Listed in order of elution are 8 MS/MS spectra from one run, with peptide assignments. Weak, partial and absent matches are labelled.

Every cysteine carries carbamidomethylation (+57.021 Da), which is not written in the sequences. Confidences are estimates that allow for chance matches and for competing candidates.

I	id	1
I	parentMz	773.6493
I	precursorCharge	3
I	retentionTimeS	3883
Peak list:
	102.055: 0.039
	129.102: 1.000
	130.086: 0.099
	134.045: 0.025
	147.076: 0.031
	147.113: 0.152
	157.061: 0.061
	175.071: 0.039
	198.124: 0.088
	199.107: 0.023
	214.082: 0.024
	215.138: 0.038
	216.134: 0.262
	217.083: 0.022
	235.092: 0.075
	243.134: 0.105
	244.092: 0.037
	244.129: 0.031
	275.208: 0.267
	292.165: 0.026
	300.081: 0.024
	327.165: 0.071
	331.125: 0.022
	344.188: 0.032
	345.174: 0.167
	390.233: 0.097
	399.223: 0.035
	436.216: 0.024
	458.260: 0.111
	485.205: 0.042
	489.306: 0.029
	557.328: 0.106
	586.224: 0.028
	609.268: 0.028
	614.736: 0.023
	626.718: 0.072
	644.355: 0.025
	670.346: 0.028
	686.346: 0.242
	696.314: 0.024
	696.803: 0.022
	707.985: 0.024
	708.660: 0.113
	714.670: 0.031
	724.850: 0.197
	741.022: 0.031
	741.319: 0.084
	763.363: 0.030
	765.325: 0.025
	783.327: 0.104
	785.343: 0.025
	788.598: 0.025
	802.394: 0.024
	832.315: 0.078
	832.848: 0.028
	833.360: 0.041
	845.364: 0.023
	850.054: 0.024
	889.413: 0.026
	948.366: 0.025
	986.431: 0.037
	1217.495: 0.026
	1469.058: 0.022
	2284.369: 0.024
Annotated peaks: {"imm E": 102.055, "y1-H2O": 129.102, "y1-NH3": 130.086, "y1": 147.113, "b2-H2O": 198.124, "b2-NH3": 199.107, "b2": 216.134, "y2": 275.208, "b3-H2O": 327.165, "y6-H3PO4 2+": 344.188, "b3": 345.174, "y3": 390.233, "b4": 458.260, "y4": 489.306, "b5": 557.328, "y10-H3PO4 2+": 586.224, "y11-H3PO4 2+": 614.736, "b6": 644.355, "y6": 785.343, "y7-H3PO4": 802.394, "y16-H3PO4 2+": 832.315}
Likeliest peptide: SKELVSSSSSGS(+79.97)DSDS(+79.97)EVDKK with an M+1 precursor
Certainty: 65%
Not ruled out: SKELVSSSSSGSDS(+79.97)DS(+79.97)EVDKK with an M+1 precursor, probability 25%
The peaks do not settle the modification site.

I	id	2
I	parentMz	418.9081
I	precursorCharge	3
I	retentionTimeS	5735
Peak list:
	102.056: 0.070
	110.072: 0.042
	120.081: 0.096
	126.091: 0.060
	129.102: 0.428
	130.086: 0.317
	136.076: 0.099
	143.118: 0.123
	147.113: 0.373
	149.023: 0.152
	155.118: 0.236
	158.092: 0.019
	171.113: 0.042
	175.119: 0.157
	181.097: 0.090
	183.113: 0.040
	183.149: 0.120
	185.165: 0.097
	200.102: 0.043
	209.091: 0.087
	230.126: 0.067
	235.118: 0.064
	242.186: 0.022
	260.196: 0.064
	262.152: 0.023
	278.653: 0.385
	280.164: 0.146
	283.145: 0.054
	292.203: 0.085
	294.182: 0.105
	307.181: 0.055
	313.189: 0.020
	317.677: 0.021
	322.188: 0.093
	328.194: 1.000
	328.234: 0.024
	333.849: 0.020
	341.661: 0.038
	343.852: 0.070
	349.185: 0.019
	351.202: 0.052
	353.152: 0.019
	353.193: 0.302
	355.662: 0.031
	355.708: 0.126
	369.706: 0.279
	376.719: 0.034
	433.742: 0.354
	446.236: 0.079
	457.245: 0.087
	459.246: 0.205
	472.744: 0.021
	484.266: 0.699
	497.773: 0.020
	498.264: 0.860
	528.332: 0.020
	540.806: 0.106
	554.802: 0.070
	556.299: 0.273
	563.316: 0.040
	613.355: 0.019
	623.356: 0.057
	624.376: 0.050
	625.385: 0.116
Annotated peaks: none
Likeliest peptide: no confident match

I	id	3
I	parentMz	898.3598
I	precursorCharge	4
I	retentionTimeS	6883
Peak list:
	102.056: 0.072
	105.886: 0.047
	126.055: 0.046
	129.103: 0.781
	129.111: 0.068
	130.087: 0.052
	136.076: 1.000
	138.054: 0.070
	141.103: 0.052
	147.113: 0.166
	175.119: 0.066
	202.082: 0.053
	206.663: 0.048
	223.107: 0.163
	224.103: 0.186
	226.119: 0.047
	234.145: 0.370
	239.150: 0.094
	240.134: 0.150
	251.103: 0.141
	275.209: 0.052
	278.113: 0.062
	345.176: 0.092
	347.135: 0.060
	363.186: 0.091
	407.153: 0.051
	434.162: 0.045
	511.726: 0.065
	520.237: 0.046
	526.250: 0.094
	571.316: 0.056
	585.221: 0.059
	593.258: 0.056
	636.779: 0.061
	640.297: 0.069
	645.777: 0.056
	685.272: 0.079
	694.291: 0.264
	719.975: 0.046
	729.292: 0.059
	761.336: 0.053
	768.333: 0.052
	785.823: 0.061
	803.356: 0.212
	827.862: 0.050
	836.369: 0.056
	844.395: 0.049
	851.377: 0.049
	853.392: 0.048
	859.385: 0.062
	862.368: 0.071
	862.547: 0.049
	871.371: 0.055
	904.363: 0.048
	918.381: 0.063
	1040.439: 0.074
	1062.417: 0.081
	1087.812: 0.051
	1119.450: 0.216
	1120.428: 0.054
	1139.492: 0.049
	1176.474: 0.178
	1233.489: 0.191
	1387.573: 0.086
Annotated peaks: {"imm E": 102.056, "y1-H2O": 129.103, "y1-NH3": 130.087, "imm Y": 136.076, "y1": 147.113, "internal-SN": 202.082, "internal-SY-CO": 223.107, "y2": 234.145, "b2-H2O": 239.150, "b2-NH3": 240.134, "internal-SY": 251.103, "internal-YN": 278.113, "y3-H2O": 345.176, "y3": 363.186, "internal-NYE": 407.153, "b10-H2O 2+": 520.237, "y4": 526.250, "y5": 640.297, "y14 2+": 694.291, "b7-NH3": 768.333, "y16-H3PO4 2+": 785.823, "y6": 803.356, "b15 2+": 836.369, "b16-NH3 2+": 871.371, "y7": 918.381, "b10-NH3": 1040.439, "y10": 1119.450, "y11": 1176.474, "y12": 1233.489, "y14": 1387.573}
Likeliest peptide: QKGYNHGQGSYSYSNSYNS(+79.97)PGGGGGSDYNYESK with an M+1 precursor
Certainty: 65%
Not ruled out: QKGYNHGQGS(+79.97)YSYSNSYNSPGGGGGSDYNYESK with an M+1 precursor, probability 10%; something unlisted, probability 25%
The peaks do not settle the modification site.

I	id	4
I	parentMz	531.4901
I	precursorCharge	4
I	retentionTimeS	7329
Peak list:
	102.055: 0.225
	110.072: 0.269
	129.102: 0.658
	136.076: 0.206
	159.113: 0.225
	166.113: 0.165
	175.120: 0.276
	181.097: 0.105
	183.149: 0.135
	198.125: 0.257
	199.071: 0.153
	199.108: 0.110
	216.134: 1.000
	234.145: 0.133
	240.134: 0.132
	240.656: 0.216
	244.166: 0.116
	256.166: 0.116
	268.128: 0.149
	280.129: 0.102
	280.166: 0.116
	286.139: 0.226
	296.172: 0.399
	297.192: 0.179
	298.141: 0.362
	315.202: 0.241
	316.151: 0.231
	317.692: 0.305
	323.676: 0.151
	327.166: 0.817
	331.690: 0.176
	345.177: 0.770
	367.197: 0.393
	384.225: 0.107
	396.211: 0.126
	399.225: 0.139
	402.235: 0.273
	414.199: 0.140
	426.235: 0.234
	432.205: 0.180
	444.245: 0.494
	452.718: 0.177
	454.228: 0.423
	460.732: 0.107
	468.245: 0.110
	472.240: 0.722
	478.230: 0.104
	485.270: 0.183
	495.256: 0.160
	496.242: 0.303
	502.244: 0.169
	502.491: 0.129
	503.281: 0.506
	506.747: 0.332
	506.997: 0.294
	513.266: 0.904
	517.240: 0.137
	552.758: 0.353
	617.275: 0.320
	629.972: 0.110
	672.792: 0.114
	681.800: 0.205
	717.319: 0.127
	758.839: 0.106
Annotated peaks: {"imm E": 102.055, "imm H": 110.072, "y2 2+": 166.113, "y1": 175.120, "b5-H3PO4 2+": 296.172, "y4 2+": 323.676, "b6-H3PO4 2+": 331.690, "b7-H3PO4 2+": 396.211, "y6 2+": 452.718, "b8-H3PO4 2+": 460.732, "prec-H3PO4 4+": 506.747, "prec-H3PO4 4+ isotope": 506.997, "y7 2+": 517.240, "y8 2+": 552.758, "y9 2+": 617.275, "y10-H2O 2+": 672.792, "y10 2+": 681.800, "y11 2+": 717.319, "y12-H3PO4 2+": 758.839}
Likeliest peptide: HRTLT(+79.97)AEEAEEEWERR with an M+1 precursor
Certainty: 85%
Not ruled out: HRT(+79.97)LTAEEAEEEWERR with an M+1 precursor, probability 15%
The peaks do not settle the modification site.

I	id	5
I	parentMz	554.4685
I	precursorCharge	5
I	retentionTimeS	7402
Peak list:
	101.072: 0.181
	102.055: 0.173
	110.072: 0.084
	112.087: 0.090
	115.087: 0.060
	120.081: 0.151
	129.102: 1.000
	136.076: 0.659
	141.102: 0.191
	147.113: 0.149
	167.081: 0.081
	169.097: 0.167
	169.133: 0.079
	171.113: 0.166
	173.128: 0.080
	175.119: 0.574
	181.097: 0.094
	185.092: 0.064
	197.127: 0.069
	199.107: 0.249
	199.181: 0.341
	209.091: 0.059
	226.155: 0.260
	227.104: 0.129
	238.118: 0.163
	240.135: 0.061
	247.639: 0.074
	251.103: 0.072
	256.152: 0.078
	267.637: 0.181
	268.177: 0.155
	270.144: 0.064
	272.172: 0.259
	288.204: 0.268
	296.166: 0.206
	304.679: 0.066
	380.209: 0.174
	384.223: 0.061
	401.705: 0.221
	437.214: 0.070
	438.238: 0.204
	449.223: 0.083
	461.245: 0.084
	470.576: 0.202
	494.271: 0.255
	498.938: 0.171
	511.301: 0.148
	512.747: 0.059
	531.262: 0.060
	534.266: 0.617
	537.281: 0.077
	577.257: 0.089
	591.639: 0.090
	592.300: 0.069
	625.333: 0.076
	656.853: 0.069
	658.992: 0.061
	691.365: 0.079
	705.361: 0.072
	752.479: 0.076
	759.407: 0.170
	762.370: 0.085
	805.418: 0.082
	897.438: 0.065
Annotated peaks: {"imm Q": 101.072, "imm E": 102.055, "imm R-NH3": 112.087, "imm F": 120.081, "imm Y": 136.076, "internal-PA-CO": 141.102, "internal-PS-H2O": 167.081, "internal-PA": 169.097, "y1": 175.119, "internal-PS": 185.092, "internal-PE-CO": 199.107, "internal-PE-H2O": 209.091, "internal-PK": 226.155, "internal-PE": 227.104, "b4-NH3 2+": 247.639, "b4 2+": 256.152, "y4 2+": 267.637, "b2-NH3": 268.177, "b5-NH3 2+": 296.166, "b5 2+": 304.679, "y6 2+": 380.209, "y3": 437.214, "y11 3+": 438.238, "b8 2+": 449.223, "b4-NH3": 494.271, "b4": 511.301, "y4": 534.266, "y11 2+": 656.853, "y12-H3PO4 2+": 691.365, "y6": 759.407, "y14-H3PO4 2+": 805.418, "b8": 897.438}
Likeliest peptide: KRPEPSSDYDLS(+79.97)PAKQEPKPFDR with an M+1 precursor
Certainty: 90%

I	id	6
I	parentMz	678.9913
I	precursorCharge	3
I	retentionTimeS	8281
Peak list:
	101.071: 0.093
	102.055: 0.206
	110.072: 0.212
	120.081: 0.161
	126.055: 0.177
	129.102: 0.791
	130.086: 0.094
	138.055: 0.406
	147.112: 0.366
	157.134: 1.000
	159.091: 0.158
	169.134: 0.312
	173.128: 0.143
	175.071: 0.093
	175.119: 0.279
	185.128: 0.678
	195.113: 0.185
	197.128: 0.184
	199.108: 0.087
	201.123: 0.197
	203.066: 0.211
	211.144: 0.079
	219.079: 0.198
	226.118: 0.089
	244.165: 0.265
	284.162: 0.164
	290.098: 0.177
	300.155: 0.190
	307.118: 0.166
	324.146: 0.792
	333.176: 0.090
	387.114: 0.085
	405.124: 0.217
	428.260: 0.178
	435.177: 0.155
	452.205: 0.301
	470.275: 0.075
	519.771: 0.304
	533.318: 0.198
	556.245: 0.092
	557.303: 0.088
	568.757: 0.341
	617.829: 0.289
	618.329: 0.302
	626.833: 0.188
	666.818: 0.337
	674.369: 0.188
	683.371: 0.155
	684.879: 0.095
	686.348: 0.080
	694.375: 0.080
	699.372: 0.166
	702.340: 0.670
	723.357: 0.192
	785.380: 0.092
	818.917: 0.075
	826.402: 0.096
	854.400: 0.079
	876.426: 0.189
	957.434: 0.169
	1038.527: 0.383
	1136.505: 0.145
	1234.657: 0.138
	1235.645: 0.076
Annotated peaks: {"imm E": 102.055, "y1-H2O": 129.102, "y1-NH3": 130.086, "y1": 147.112, "a2": 157.134, "b2": 185.128, "internal-DSS": 290.098, "b3": 300.155, "y3": 333.176, "internal-DSSD": 405.124, "internal-PRT(+79.97)": 435.177, "y11-H3PO4 2+": 519.771, "y11 2+": 568.757, "b12-H3PO4 2+": 617.829, "b12-H3PO4 2+ isotope": 618.329, "b12 2+": 666.818, "y14-H3PO4 2+": 674.369, "y14 2+": 723.357, "y9-H3PO4": 785.380, "y17-H3PO4 2+": 818.917, "y18-H3PO4 2+": 876.426, "y11-H3PO4": 1038.527, "y11": 1136.505}
Likeliest peptide: LADSSDLPVPRT(+79.97)PGSGAGEK with an M+1 precursor
Certainty: 85%
Not ruled out: LADSSDLPVPRTPGS(+79.97)GAGEK with an M+1 precursor, probability 5%
The peaks do not settle the modification site.

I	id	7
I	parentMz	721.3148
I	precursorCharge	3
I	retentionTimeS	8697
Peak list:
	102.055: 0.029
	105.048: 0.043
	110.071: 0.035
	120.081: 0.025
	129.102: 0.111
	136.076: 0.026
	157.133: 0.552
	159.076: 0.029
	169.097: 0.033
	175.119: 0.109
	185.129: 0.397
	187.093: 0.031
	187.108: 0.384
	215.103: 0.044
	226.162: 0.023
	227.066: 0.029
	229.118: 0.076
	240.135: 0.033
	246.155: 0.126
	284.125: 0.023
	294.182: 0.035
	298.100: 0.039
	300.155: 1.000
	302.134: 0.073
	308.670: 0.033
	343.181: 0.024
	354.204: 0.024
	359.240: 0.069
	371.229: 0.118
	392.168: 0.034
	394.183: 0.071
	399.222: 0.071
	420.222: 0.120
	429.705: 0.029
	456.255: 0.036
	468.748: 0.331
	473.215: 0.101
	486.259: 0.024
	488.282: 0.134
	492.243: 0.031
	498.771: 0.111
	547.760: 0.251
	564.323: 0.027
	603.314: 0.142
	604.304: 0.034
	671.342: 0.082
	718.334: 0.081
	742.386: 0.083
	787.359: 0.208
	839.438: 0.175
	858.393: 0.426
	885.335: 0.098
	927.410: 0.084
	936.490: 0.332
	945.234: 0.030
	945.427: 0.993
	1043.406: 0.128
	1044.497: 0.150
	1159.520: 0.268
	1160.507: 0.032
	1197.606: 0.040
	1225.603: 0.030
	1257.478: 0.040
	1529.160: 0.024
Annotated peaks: none
Likeliest peptide: none found

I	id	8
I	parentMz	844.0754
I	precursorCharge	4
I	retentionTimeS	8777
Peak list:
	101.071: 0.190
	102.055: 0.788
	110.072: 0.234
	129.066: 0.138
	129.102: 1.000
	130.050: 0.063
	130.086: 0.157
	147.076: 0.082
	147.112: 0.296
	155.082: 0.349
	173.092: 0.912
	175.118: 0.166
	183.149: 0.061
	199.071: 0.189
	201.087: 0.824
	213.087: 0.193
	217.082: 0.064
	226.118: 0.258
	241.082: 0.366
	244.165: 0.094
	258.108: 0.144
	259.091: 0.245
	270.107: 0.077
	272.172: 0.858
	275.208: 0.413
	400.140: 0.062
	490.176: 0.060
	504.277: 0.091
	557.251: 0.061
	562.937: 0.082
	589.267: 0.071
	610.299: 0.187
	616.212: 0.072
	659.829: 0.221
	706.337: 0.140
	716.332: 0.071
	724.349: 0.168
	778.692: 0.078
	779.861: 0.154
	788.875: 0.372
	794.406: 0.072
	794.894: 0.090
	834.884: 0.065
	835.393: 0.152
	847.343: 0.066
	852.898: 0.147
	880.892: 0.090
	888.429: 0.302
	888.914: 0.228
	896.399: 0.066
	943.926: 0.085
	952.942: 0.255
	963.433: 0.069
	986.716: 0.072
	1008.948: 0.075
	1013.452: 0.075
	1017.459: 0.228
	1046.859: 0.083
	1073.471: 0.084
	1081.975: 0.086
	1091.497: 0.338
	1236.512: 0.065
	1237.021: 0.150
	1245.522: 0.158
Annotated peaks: {"imm Q": 101.071, "imm E": 102.055, "internal-GA": 129.066, "y1-H2O": 129.102, "y1-NH3": 130.086, "y1": 147.112, "a2": 173.092, "internal-ES-H2O": 199.071, "b2": 201.087, "internal-ES": 217.082, "internal-EE-H2O": 241.082, "internal-QE": 258.108, "internal-EE": 259.091, "b3-H2O": 270.107, "y2": 275.208, "b5": 490.176, "y4": 504.277, "y11 2+": 610.299, "b7-H3PO4": 616.212, "y12 2+": 659.829, "y6": 706.337, "y13 2+": 724.349, "y14-H2O 2+": 779.861, "y14 2+": 788.875, "y15 2+": 852.898, "y16 2+": 888.429, "y17-H2O 2+": 943.926, "y17 2+": 952.942, "y8": 963.433, "y18-NH3 2+": 1008.948, "y18 2+": 1017.459, "y10-H2O": 1073.471, "y19 2+": 1081.975, "y10": 1091.497, "y22-H3PO4 2+": 1245.522}
Likeliest peptide: AESSDS(+79.97)GAES(+79.97)EEEEAQEEVKGAEQSDNDKK with an M+1 precursor
Certainty: 75%
Not ruled out: AESS(+79.97)DSGAES(+79.97)EEEEAQEEVKGAEQSDNDKK with an M+1 precursor, probability 10%; AES(+79.97)SDSGAES(+79.97)EEEEAQEEVKGAEQSDNDKK with an M+1 precursor, probability 5%
The peaks do not settle the modification site.

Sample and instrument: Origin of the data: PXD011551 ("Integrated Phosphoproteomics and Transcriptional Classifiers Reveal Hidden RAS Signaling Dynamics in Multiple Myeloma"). Sample origin: Homo sapiens. Cells lysed in guanidine HCl, trypsin digested, desalted on C18, phosphopeptides enriched by Fe3+-IMAC; nanoLC 3.5 h gradient on C18, Q Exactive Plus, data-dependent HCD, label-free. Recorded for this sample: health: multiple myeloma; strain: AMO-1; extract: phosphopeptide enrichment (Fe3+-IMAC). The proteins were cleaved with trypsin. Which instrument and fragmentation? Q Exactive Plus and HCD.